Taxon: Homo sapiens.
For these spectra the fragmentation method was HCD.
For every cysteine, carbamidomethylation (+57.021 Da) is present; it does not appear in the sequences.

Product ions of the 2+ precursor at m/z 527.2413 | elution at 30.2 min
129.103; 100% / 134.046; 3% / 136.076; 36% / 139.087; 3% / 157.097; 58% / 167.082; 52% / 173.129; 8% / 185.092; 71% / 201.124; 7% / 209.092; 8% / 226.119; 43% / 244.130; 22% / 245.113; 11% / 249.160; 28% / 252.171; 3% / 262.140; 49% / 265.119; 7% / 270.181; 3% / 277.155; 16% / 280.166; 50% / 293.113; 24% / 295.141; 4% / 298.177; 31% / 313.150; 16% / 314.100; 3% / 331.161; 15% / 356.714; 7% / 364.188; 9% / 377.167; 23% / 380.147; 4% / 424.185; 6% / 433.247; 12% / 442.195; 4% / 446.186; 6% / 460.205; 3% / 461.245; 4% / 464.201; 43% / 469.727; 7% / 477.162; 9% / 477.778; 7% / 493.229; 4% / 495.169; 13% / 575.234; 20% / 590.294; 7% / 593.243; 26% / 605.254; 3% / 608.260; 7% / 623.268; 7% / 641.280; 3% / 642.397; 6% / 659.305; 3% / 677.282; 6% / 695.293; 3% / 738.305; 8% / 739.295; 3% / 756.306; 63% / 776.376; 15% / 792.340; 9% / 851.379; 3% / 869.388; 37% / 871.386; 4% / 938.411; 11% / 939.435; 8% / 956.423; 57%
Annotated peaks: y(1) (134.05) | imm(Y) (136.08) | a(2) (157.10) | b(2)-H2O (167.08) | int. SL-CO (173.13) | b(2) (185.09) | int. SL (201.12) | y(2)-H2O (244.13) | y(2)-NH3 (245.11) | int. LY-CO (249.16) | y(2) (262.14) | int. YE-CO (265.12) | a(3) (270.18) | int. LY (277.16) | b(3)-H2O (280.17) | int. YE (293.11) | b(3) (298.18) | int. SDK-H2O (313.15) | int. SDK (331.16) | int. SLY (364.19) | y(3) (377.17) | int. YES (380.15) | a(4) (433.25) | y(4)-H2O (446.19) | int. ESDK (460.21) | b(4) (461.25) | y(4) (464.20) | int. SLYE (493.23) | y(5)-H2O (575.23) | y(5) (593.24) | b(6)-H2O (659.31) | y(6)-H2O (738.31) | y(6) (756.31) | b(7) (792.34) | y(7)-H2O (851.38) | y(7) (869.39) | y(8)-H2O (938.41) | y(8) (956.42)
Possible identities: {"PSLYESDKD": "99%"}
Chemical formula: C45H68N10O19; Theoretical neutral mass: 1052.4662 Da; Protein match: Alsin (ALS2, Q96Q42); Residues: 1266-1274; Taxon: Homo sapiens; Precursor neutral mass: 1052.468 Da; Stretches of unproven order: none